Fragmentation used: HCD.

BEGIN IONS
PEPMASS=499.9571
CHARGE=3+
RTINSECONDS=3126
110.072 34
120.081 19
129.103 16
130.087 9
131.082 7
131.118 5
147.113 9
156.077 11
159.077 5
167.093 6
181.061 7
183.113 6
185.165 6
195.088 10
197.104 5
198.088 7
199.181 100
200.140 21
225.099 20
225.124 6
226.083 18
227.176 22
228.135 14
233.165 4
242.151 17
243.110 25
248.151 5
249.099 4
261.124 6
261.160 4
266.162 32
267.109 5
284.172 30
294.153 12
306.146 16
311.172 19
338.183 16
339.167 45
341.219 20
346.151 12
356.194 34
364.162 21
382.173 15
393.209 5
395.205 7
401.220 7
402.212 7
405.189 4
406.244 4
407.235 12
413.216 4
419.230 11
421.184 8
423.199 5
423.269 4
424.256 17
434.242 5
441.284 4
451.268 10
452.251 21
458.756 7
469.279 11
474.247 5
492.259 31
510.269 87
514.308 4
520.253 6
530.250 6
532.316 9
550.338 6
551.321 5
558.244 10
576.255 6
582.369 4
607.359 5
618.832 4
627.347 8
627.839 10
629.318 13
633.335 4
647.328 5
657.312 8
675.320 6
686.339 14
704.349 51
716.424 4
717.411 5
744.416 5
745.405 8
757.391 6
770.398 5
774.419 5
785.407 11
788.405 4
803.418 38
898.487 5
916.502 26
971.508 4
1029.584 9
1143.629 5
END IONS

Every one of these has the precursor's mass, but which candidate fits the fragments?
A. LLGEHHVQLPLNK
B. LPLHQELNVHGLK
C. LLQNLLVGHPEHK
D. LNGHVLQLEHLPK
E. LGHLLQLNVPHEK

LLQNLLVGHPEHK, labeled C.

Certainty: confident, 99%
Matched peaks:
- Imm-H, 110.072
- y1-H2O, 129.103
- y1-NH3, 130.087
- y1, 147.113
- internal GH-CO, 167.093
- internal GH, 195.088
- a2, 199.181
- internal NL-CO, 200.140
- b2, 227.176
- internal NL, 228.135
- internal LQ, 242.151
- internal QN, 243.110
- internal EH-H2O, 249.099
- y2-H2O, 266.162
- internal EH, 267.109
- y2, 284.172
- internal NLL, 341.219
- internal HPE-H2O, 346.151
- internal LQN, 356.194
- internal HPE, 364.162
- y7-H2O++, 393.209
- y3-H2O, 395.205
- y7++, 402.212
- y3, 413.216
- internal GHPE, 421.184
- a4, 441.284
- b4-H2O, 451.268
- b4-NH3, 452.251
- y8++, 458.756
- b4, 469.279
- y4-H2O, 492.259
- y4, 510.269
- y11-H2O++, 627.347
- y11-NH3++, 627.839
- y5-H2O, 629.318
- y5, 647.328
- y6-H2O, 686.339
- y6, 704.349
- y7-H2O, 785.407
- y7, 803.418
- y8-H2O, 898.487
- y8, 916.502
- y9, 1029.584
- y10, 1143.629